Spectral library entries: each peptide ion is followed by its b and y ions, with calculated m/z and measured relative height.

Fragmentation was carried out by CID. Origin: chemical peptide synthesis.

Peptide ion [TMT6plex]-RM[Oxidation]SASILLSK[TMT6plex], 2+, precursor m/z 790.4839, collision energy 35
376.276 (69) "y1"
386.271 (51) "b1"
389.708 (3) "b5^2+"
401.784 (5) "y5^2+"
445.300 (7) "y6^2+"
446.250 (5) "b6^2+"
463.308 (100) "y2"
502.792 (15) "b7^2+"
533.307 (5) "b2"
559.334 (6) "b8^2+"
576.392 (64) "y3"
602.850 (9) "b9^2+"
620.339 (4) "b3"
689.476 (58) "y4"
691.376 (12) "b4"
778.408 (8) "b5"
802.560 (19) "y5"
889.592 (23) "y6"
891.492 (21) "b6"
960.629 (36) "y7"
1004.576 (27) "b7"
1047.661 (38) "y8"
1117.660 (47) "b8"
1194.697 (34) "y9"
1204.692 (30) "b9"

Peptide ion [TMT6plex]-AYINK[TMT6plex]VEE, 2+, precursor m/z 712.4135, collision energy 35
301.207 (16) "b1"
464.271 (19) "b2"
524.831 (55) "b5^2+"
562.313 (1) "y7^2+"
574.366 (65) "b6^2+"
577.355 (13) "b3"
638.887 (100) "b7^2+"
691.398 (13) "b4"
733.429 (5) "y4"
847.472 (13) "y5"
960.556 (8) "y6"
1048.656 (2) "b5"
1123.620 (7) "y7"

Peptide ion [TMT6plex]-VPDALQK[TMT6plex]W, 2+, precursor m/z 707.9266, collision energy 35
329.239 (41) "b1"
541.318 (39) "b3"
543.811 (9) "y7^2+"
562.355 (10) "y2"
605.882 (15) "b7^2+"
612.355 (4) "b4"
690.414 (8) "y3"
725.440 (4) "b5"
803.498 (5) "y4"
853.498 (4) "b6"
874.535 (46) "y5"
989.562 (2) "y6"
1086.615 (100) "y7"